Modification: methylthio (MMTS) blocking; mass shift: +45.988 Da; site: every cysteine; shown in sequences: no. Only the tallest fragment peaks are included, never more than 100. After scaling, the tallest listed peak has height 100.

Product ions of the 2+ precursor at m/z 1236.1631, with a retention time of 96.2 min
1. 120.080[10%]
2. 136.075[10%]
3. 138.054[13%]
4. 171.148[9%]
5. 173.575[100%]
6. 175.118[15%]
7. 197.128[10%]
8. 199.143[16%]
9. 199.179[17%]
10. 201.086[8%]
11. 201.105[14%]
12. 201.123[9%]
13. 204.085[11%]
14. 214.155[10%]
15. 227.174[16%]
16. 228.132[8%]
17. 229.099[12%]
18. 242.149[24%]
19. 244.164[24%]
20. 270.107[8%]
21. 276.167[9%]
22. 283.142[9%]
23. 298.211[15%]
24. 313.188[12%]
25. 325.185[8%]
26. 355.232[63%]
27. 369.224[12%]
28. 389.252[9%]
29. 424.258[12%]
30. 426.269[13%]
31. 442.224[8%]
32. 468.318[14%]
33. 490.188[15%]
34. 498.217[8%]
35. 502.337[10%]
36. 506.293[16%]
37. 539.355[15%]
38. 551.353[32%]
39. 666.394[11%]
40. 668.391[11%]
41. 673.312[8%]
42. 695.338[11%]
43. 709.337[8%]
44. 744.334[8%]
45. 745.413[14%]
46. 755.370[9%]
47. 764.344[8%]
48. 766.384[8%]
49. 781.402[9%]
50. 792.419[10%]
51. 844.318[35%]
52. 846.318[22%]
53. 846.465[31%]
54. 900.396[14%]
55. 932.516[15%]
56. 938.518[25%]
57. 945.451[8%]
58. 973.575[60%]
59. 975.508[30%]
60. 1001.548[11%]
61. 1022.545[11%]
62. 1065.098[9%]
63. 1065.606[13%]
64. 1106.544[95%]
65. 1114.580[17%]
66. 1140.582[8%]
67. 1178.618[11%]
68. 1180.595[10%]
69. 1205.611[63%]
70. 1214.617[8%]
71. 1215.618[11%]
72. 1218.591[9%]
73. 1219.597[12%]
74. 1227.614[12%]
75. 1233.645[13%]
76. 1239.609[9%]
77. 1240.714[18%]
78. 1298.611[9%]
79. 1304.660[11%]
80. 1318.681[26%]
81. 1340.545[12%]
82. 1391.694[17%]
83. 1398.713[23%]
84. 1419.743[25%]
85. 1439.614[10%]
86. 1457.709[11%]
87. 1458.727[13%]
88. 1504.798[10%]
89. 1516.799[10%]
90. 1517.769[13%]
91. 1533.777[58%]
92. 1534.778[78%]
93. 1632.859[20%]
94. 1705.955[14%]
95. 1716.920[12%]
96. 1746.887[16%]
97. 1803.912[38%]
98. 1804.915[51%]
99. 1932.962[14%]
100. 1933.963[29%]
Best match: LIQLAEGNVNTLVMETNELLTR - 99%
Modified residues: none
Molecular formula: C106H183N29O36S
Calculated mass: 2470.3101 Da
Explained intensity: 46%
Bonds covered: 19 of 21
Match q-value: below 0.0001
Protein's organism: Mus musculus
Order not fixed by the main ion series: N17-E18
Identified fragments:
  175.118 y1+
  276.167 y2+
  389.252 y3+
  502.337 y4+
  745.413 y6+
  846.465 y7+
  975.508 y8+
  1106.544 y9+
  1205.611 y10+
  1318.681 y11+
  1419.743 y12+
  1533.777 y13+
  1632.859 y14+
  1746.887 y15+
  1803.912 y16+
  1932.962 y17+
  227.174 b2+
  355.232 b3+
  468.318 b4+
  539.355 b5+
  668.391 b6+
  938.518 b9+
  1114.580 y20-NH3++
  199.179 a2+
  313.188 internal-QLA
  426.269 internal-IQLA
  442.224 internal-QLAE
  1534.778 y13+ M+1
  1804.915 y16+ M+1
  1933.963 y17+ M+1

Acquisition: The sample material stems from Mus musculus. Sample details: material: lacrimal gland; strain: NOR/LtJ (NOD-derived); health: Sjögren's disease model (dry eye); time: 38 weeks of age; extract: urea lysate, S-Trap tryptic digest. The digestion used trypsin. How were the spectra acquired? On Orbitrap Fusion ETD, using HCD.